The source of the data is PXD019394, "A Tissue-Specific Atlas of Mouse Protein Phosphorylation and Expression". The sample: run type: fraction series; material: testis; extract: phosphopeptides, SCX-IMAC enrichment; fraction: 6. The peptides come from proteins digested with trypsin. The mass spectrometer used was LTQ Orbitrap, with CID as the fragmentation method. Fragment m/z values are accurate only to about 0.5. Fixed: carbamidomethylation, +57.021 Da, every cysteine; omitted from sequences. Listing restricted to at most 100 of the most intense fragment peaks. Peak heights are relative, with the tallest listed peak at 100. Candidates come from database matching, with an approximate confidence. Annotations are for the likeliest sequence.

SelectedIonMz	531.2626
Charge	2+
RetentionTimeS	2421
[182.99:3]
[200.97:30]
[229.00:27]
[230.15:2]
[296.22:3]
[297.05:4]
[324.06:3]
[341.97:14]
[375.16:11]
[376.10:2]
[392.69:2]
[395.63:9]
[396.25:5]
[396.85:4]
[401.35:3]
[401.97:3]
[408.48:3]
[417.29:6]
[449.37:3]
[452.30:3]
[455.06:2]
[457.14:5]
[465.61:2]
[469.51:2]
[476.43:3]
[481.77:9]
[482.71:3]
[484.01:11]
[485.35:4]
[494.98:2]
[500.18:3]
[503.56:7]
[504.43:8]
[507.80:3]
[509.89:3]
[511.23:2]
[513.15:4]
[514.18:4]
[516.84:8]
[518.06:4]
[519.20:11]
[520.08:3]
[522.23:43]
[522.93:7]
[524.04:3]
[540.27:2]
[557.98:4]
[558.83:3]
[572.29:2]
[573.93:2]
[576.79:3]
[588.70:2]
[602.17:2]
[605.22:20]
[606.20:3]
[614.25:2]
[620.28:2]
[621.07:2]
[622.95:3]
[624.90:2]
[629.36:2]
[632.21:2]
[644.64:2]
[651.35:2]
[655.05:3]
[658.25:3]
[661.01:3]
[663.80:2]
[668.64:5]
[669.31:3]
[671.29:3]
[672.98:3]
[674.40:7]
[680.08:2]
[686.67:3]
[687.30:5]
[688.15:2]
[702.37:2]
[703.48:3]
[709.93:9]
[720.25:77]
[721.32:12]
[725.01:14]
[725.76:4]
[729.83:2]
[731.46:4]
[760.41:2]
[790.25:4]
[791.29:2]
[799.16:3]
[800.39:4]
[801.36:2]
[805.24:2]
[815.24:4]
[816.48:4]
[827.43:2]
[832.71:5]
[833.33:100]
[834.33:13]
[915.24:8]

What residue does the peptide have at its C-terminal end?
That is lysine (K).

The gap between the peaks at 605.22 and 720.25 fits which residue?
gap=115.03; residue=aspartate (D); residue mass=115.03

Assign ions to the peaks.
y7 (833.33); y6 (720.25); p-18^2+ (522.23); a2 (200.97); b2 (229.00); y5 (605.22); y7 13C (834.33); y6 13C (721.32); y3 (375.16); b8 (915.24); b4 (457.14); b6 (687.30); y5 13C (606.20); b6-18 (669.31); b3-18 (324.06); y3 13C (376.10); b6 13C (688.15)

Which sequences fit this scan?
DLLDTEPMK
Chance of being right: 0.99

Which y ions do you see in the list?
y3, y5, y6 and y7.

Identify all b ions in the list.
b2, b4, b6 and b8.

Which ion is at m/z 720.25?
The ion observed at m/z 720.25 is y6. It represents the last 6 residues (DTEPMK), charge 1+.